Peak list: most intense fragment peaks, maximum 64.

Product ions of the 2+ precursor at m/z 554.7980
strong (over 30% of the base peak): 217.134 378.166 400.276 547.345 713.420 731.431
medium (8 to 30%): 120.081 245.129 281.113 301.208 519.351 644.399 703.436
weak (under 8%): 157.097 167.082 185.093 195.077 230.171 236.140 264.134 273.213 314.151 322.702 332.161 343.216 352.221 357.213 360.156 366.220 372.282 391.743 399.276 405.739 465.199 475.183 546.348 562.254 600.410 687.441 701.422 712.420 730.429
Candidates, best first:
* (+229.16)-AVFPSPFD	99%
Modified residues: a TMT 6/10/11-plex tag on the N-terminus | Calculated mass: 1107.5804 Da | Error: +1.0 ppm | Intensity explained: 92% | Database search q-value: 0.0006 | Measured neutral mass: 1107.581 Da | Stretches of unproven order: F7-D8
Matched peaks:
F immonium 120.08
int(PS-CO) 157.10
int(PS-H2O) 167.08
int(PS) 185.09
int(FP-CO) 217.13
tag ion 230.17
int(FP) 245.13
a1 273.21
y2 281.11
b1 301.21
int(FPS-H2O) 314.15
int(FPS) 332.16
y3-H2O 360.16
a2 372.28
y3 378.17
b2 400.28
y4 465.20
a3 519.35
b3 547.35
y5 562.25
b4 644.40
a5 703.44
b5-H2O 713.42
b5 731.43

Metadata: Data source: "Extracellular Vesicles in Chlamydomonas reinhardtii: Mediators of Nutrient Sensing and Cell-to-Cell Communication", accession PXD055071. Derived from Chlamydomonas reinhardtii. The sample: material: extracellular vesicles from culture medium. Peptides were produced with trypsin as the protease. Data were collected with HCD fragmentation on Orbitrap Fusion.